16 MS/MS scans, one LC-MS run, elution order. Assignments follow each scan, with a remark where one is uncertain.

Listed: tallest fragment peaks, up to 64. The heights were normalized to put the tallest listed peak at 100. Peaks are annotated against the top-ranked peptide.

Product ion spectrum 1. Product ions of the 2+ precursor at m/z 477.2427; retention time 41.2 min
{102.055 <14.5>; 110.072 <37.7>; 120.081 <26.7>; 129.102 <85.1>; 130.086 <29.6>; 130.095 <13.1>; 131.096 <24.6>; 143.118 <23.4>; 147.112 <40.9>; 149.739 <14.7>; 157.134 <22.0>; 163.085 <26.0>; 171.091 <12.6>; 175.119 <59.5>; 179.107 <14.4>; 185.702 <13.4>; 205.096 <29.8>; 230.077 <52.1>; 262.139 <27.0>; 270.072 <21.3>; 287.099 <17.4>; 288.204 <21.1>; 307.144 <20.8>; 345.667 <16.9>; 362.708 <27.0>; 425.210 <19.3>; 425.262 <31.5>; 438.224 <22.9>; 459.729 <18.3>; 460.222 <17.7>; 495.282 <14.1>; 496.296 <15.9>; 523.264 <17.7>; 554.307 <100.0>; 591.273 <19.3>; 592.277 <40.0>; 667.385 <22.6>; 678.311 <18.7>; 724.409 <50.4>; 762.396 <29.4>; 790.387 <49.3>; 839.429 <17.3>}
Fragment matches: y1 +R at 175.119, y2 +L at 288.204, y3 +H at 425.262, y4 +E at 554.307, y5 +I at 667.385, y6 +G at 724.409, y6^2+ at 362.708, y7 +D at 839.429, b2 +ND at 230.077, b3 +G at 287.099, b3-NH3 at 270.072, immonium E at 102.055, immonium H at 110.072
Best candidate: NDGIEHLR, probability 99%
Formula: C39H64N14O14 | Mass error: -1.9 ppm

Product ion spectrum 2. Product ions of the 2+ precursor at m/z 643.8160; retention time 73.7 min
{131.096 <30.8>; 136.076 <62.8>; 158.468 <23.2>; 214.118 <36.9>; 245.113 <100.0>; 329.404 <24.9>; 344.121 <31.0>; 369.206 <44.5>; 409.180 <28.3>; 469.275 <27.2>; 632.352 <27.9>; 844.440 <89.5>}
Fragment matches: y6 at 632.352, y8 +PD at 844.440, b2 +VN at 214.118, int NND at 344.121
Best candidate: VNNDPDVGDTLK, probability 90%
Formula: C53H87N15O22 | Mass error: +1.9 ppm | Source protein: Alpha-1,4 glucan phosphorylase (LOC112283731, A0A2K1KEE7)

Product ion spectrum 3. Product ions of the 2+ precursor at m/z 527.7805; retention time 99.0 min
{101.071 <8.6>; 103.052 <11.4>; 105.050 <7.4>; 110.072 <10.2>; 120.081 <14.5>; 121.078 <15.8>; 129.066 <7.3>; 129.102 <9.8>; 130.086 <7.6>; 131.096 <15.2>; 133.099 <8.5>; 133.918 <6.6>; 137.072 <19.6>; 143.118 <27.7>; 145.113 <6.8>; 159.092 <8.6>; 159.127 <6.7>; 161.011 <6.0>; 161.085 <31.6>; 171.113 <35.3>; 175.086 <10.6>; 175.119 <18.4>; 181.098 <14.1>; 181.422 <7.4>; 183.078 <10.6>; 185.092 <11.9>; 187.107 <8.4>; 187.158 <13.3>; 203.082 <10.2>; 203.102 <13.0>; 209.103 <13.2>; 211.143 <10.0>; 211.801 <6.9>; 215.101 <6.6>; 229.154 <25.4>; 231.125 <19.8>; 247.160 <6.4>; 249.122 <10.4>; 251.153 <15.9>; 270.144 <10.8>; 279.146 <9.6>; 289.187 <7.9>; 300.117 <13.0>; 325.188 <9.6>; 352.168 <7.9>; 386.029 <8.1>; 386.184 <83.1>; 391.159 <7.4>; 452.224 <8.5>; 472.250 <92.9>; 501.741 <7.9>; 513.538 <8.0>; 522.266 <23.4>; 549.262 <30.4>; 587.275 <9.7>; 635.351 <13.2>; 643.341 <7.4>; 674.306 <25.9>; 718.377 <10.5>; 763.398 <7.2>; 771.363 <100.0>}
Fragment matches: y1 +R at 175.119, y4 +PAE at 472.250, y5 +D at 587.275, y6 +S at 674.306, y7 +P at 771.363, y7^2+ at 386.184, b2 +GL at 171.113, a2 at 143.118, int PSD at 300.117
Best candidate: GLLPSDPAER, probability 99%
Formula: C45H75N13O16 | Mass error: +0.9 ppm | Source protein: Chlorophyll a-b binding protein, chloroplastic (LOC112286823, A9TED6)

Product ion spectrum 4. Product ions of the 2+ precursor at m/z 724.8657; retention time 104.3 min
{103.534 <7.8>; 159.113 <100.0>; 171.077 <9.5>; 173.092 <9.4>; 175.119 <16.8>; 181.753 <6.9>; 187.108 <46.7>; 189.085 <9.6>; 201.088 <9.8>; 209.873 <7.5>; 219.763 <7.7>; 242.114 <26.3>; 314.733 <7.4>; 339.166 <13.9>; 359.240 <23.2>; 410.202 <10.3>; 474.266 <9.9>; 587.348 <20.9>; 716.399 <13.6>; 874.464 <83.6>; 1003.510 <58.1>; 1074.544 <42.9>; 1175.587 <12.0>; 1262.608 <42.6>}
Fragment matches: y1 +R at 175.119, y3 +AI at 359.240, y4 +D at 474.266, y5 +L at 587.348, y6 +E at 716.399, y8 +GT at 874.464, y9 +E at 1003.510, y10 +A at 1074.544, y11 +T at 1175.587, y12 +S at 1262.608, b2 +SV at 187.108, a2 at 159.113, int ST-H2O at 171.077, int TA at 173.092, int ST at 189.085, int AE at 201.088
Best candidate: SVSTAEGTELDAIR, probability 99%
Formula: C59H101N17O25 | Mass error: +1.0 ppm | Source protein: transaldolase (LOC112292756, A9TQS8)

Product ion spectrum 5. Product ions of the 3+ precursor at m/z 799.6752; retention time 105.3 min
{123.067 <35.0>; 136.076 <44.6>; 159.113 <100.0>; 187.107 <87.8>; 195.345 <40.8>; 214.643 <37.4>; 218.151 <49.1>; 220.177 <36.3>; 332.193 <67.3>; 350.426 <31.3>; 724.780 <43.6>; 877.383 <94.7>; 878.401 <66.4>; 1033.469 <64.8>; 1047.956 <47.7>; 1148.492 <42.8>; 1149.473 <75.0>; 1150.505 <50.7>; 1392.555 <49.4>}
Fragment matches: y2 +AK at 218.151, y3 +N at 332.193, y8 at 877.383, y10 +GV at 1033.469, y11 +D at 1148.492, y13 +DE at 1392.555, b2 +VS at 187.107, a2 at 159.113, immonium Y at 136.076
Best candidate: VSNN[+0.9840]GYMHVDEDGVDDSEVNAK as its M+2 isotope, probability 75%; or VSN[+0.9840]NGYMHVDEDGVDDSEVNAK as its M+2 isotope, probability 15%

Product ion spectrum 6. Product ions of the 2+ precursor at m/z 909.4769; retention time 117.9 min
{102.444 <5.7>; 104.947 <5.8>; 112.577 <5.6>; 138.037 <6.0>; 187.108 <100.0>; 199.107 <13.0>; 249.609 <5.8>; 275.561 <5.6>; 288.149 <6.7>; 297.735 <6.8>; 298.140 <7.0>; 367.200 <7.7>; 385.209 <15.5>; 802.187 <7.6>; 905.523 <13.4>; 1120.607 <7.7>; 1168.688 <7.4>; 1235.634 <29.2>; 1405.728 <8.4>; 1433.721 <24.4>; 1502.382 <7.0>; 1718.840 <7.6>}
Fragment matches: y2 +PA at 187.108, y4 +PT at 385.209, b9 at 905.523, b12 +GSA at 1120.607, b13 +D at 1235.634, b15 +PT at 1433.721, y4-H2O at 367.200, int PT at 199.107
Best candidate: ALRPLPAAN[+0.9840]GSADPTPTPA, probability 85%
Formula: C79H128N22O27 | Mass error: +4.0 ppm | Source protein: ATP-dependent Clp protease proteolytic subunit (LOC112276961, A0A2K1IGD6)

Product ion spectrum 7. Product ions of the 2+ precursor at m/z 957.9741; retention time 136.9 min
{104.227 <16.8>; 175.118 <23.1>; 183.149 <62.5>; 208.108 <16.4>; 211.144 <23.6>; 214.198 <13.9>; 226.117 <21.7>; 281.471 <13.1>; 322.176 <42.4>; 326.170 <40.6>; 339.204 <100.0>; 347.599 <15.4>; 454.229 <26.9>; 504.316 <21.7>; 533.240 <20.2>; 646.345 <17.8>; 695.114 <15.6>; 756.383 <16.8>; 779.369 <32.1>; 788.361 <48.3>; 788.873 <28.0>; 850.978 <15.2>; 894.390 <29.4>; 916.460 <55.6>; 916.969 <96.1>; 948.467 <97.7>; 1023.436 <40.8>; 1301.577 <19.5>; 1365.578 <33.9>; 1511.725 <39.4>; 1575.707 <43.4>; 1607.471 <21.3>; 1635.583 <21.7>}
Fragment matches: y1 +R at 175.118, y7 at 779.369, y8 +D at 894.390, y9 +E at 1023.436, y12 +DQV at 1365.578, y14 +PI at 1575.707, y14^2+ at 788.361, b2 +QP at 226.117, b3 +I at 339.204, y14-CH4SO at 1511.725, b2-H2O at 208.108, b3-NH3 at 322.176, b6-H2O at 646.345, precursor-H2O^2+ at 948.467, int PI-CO at 183.149, int PI at 211.144, int PID at 326.170, int PIDQ at 454.229
Best candidate: QPIPIDQVEDASGIM[+15.9949]ER as its M+1 isotope, probability 90%
Formula: C80H132N22O30S | Source protein: glutamate synthase (ferredoxin) (LOC112286024, A0A7I4EPB0)

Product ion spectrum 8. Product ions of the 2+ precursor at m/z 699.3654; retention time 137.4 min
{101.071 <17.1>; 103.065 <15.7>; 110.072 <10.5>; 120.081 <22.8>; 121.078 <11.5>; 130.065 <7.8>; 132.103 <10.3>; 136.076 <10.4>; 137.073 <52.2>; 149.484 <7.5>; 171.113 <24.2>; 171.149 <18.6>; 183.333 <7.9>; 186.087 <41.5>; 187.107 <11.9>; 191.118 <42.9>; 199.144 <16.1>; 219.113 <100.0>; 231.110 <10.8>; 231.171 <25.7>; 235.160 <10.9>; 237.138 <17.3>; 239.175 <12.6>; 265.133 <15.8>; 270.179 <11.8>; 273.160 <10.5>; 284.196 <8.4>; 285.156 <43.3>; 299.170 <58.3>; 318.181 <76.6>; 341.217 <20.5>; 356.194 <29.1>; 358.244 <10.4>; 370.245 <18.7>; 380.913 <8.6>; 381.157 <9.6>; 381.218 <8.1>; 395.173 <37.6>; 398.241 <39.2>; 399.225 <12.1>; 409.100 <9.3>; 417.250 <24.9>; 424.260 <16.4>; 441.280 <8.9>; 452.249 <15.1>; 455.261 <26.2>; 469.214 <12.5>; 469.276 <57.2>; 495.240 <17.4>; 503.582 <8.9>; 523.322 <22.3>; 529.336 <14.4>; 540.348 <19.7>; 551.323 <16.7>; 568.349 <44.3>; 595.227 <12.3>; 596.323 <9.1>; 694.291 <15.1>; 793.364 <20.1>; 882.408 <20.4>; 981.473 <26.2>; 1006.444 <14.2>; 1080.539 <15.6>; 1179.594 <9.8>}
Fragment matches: y1 +L at 132.103, y6 at 596.323, y9 +GDN at 882.408, y10 +V at 981.473, y11 +V at 1080.539, y12 +V at 1179.594, b2 +AF at 219.113, b3 +V at 318.181, b4 +V at 417.250, y2-H2O at 171.113, y3-H2O at 270.179, a2 at 191.118, immonium H at 110.072, immonium F at 120.081
Best candidate: AFVVVGDNNGHVGL, probability 85%
Formula: C62H96N18O19 | Mass error: +4.5 ppm

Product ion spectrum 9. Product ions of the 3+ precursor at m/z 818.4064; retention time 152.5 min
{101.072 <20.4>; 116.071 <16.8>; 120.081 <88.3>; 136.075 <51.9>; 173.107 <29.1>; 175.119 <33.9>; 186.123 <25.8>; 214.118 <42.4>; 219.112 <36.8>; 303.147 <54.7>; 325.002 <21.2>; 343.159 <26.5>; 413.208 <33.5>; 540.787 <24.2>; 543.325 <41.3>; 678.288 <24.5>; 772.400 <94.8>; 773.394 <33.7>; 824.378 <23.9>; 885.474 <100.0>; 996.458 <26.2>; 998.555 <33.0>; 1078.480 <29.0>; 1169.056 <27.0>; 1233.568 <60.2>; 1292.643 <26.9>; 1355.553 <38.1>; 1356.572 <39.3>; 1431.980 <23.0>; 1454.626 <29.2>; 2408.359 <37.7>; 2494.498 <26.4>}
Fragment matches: y1 +R at 175.119, y5 at 543.325, y7 +ND at 772.400, y8 +L at 885.474, y9 +I at 998.555, b2 +AF at 219.112, b12 at 1355.553, b12^2+ at 678.288, b13 +V at 1454.626, int VGG at 214.118, int LND at 343.159, immonium F at 120.081, immonium Y at 136.075
Best candidate: AFYAFEHM[+15.9949]EVGGVILNDSPALR as its M+1 isotope, probability 90%
Formula: C111H166N28O33S | Source protein: NADP-dependent glyceraldehyde-3-phosphate dehydrogenase (LOC112284313, A9SS48)

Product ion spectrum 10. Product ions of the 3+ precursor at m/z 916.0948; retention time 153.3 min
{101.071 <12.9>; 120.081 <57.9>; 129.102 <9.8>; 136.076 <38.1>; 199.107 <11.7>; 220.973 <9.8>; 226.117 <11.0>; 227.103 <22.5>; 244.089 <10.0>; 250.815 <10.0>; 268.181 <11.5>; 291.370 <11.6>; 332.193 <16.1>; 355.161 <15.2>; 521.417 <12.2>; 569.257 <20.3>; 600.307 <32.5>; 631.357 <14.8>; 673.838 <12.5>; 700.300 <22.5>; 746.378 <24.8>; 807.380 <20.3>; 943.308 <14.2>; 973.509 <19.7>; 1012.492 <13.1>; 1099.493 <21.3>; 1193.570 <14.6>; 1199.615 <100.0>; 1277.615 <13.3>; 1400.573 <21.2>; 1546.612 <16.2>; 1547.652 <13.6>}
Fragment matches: y3 +GQK at 332.193, y5 +WI at 631.357, y6 +D at 746.378, y8 +QV at 973.509, y10 +PE at 1199.615, y10^2+ at 600.307, y11^2+ +F at 673.838, b7 at 807.380, b9 +YE at 1099.493, b12^2+ +ENG at 700.300, y1-H2O at 129.102, int PE-CO at 199.107, int PE at 227.103, int PEQ at 355.161, int PEQVD at 569.257, immonium Q at 101.071, immonium F at 120.081, immonium Y at 136.076
Best candidate: GGRPEFYYEENGFPEQVDWIGQK as its M+1 isotope, probability 55%; or GGRPEFYYEEN[+0.9840]GFPEQVDWIGQK, probability 30%
A deamidated peptide is hard to tell from a heavier isotope of the unmodified one.
Source protein: NAD(P)-binding domain-containing protein (LOC112292471, A9TK47)

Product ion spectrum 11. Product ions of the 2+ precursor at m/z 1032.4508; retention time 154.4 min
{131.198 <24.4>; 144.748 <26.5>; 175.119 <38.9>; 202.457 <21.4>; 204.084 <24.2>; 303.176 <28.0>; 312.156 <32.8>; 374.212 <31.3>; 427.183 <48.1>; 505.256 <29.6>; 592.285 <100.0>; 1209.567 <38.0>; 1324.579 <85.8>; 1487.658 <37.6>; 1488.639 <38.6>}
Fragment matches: y1 +R at 175.119, y2 +Q at 303.176, y3 +A at 374.212, y4 +M at 505.256, y5 +S at 592.285, y10 at 1209.567, y11 +D at 1324.579, y12 +Y at 1487.658, b3-H2O at 312.156, b4-H2O at 427.183
Best candidate: ESIDMYDNFDQISMAQR as its M+1 isotope, probability 99%
Formula: C86H131N23O32S2

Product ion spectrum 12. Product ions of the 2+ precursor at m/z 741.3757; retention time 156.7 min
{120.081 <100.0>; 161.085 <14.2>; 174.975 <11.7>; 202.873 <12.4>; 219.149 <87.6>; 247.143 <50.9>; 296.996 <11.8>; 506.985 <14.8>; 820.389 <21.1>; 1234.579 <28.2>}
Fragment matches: y7 at 820.389, y11 at 1234.579, b2 +FV at 247.143, a2 at 219.149, immonium F at 120.081
Best candidate: FVVDSIC[+57.0215]LDGKDL as its M+1 isotope, probability 60%

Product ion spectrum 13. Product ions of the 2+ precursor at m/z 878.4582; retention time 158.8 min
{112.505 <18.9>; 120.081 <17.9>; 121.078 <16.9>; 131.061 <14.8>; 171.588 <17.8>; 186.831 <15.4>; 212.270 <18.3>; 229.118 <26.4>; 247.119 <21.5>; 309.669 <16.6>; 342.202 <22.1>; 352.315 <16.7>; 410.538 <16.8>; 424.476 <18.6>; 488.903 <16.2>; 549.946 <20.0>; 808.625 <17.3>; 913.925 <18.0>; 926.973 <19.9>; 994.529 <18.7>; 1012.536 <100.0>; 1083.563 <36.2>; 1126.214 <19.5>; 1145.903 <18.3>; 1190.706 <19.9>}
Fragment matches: y9 at 1012.536, y10 +A at 1083.563, b2 +DL at 229.118, b3 +L at 342.202, y9-H2O at 994.529
Best candidate: DLLAC[+57.0215]VAPPLTENDVK as its M+1 isotope, probability 90%
Formula: C76H127N19O26S | Source protein: Transmembrane 9 superfamily member (LOC112281784, A0A2K1KPU5)

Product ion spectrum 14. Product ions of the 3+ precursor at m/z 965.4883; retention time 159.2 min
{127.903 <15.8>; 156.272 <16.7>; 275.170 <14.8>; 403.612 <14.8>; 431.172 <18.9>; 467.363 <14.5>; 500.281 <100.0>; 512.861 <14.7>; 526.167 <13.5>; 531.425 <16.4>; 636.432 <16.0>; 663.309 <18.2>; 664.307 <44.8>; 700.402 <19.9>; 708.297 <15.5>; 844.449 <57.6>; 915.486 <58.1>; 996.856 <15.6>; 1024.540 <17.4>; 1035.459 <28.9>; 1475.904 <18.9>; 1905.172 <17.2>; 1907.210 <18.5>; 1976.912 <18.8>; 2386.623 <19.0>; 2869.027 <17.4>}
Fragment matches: y2 +QK at 275.170, y4 +PQ at 500.281, y6 +SL at 700.402, y8 +GS at 844.449, y9 +A at 915.486, b9 at 1035.459, int IDSD at 431.172
Best candidate: GDFKEEDTILIDSDLTSVAGSSLPQQK as its M+1 isotope, probability 60%

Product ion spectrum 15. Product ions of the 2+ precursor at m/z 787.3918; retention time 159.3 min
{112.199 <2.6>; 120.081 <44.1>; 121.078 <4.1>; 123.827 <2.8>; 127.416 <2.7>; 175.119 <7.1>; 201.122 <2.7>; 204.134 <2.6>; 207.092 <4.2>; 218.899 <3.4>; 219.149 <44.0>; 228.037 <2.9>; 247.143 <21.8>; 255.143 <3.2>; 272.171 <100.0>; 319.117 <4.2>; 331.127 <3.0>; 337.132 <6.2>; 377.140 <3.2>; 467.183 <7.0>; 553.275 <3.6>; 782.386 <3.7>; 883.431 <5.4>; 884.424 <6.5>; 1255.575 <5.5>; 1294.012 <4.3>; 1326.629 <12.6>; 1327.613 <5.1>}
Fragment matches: y1 +R at 175.119, y2 +P at 272.171, y6 at 782.386, y7 +T at 883.431, y12 at 1326.629, b2 +FV at 247.143, y2-NH3 at 255.143, a2 at 219.149, int SL at 201.122, immonium F at 120.081
Best candidate: FVAGDSLTFTFDPR as its M+1 isotope, probability 90%
Formula: C73H105N17O22 | Source protein: Phytocyanin domain-containing protein (LOC112277590, A0A7I4CP28)

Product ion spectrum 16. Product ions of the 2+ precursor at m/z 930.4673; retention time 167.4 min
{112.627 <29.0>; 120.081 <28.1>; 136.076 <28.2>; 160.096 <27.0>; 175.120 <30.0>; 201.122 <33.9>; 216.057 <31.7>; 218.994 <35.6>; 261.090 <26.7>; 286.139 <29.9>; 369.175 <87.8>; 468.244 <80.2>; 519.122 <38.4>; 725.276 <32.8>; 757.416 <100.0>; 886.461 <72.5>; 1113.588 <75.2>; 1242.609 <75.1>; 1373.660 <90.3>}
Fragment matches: y1 +R at 175.120, y7 at 757.416, y8 +E at 886.461, y10 +NI at 1113.588, y12 +ME at 1373.660, b3 +DGL at 286.139, b4-H2O at 369.175, b5-H2O at 468.244, int TV at 201.122, int ME at 261.090
Best candidate: DGLTVMENIEPALAETR as its M+1 isotope, probability 90%
Formula: C78H131N21O29S | Source protein: ABC transporter domain-containing protein (LOC112278821, A0A2K1L300)

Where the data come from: Species: Physcomitrium patens. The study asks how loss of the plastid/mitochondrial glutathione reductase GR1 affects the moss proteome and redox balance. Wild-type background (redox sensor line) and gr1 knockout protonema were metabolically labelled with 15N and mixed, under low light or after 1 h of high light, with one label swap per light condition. Recorded for this sample: material: protonema; treatment: high light; time: 1 h; mixed genotypes: wild type background (plastid roGFP2 sensor line) and gr1 knockout. Digestion protease: trypsin. Setup: Q Exactive, HCD.